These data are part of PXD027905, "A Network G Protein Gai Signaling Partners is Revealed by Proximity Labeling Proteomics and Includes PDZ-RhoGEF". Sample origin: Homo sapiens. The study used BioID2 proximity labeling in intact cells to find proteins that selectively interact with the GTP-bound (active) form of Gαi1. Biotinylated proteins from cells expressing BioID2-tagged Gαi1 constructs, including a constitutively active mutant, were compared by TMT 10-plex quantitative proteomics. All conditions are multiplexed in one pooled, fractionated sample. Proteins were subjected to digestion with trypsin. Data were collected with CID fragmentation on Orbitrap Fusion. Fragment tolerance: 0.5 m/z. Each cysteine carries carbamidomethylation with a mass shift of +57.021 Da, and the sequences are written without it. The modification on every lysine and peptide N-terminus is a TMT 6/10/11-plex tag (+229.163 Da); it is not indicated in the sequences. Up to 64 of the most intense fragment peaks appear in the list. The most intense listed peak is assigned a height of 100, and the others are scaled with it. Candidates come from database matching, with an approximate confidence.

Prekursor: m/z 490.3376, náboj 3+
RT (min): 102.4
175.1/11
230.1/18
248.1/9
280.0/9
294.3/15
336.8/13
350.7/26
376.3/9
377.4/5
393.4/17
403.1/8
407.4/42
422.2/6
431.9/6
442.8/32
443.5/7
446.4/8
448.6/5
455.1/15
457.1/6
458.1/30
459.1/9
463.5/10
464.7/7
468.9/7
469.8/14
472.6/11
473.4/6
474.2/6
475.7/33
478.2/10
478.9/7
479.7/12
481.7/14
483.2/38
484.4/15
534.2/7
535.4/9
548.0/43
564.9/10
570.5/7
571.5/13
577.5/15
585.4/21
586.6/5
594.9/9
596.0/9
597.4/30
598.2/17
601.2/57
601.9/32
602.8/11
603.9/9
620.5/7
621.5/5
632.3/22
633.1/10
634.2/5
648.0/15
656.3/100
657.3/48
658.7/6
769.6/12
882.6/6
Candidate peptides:
* KIIAPLVTR - very strong, 99%
Modified residues: only the fixed ones | Monoisotopic mass: 1467.9907 Da | Precursor mass error: +0.2 ppm | Share of listed intensity explained: 39% | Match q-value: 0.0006 | Neutral mass: 1467.991 Da | Order not fixed by the main ion series: P5-L6
Labelled peaks:
| m/z | ion |
|---|---|
| 175.1 | y1 |
| 294.3 | b1²⁺ |
| 350.7 | b2²⁺ |
| 407.4 | b3²⁺ |
| 442.8 | b4²⁺ |
| 548.0 | b6²⁺ |
| 585.4 | y5 |
| 586.6 | y5 iso1 |
| 597.4 | b7²⁺ |
| 648.0 | b8²⁺ |
| 656.3 | y6 |
| 657.3 | y6 iso1 |
| 769.6 | y7 |
| 882.6 | y8 |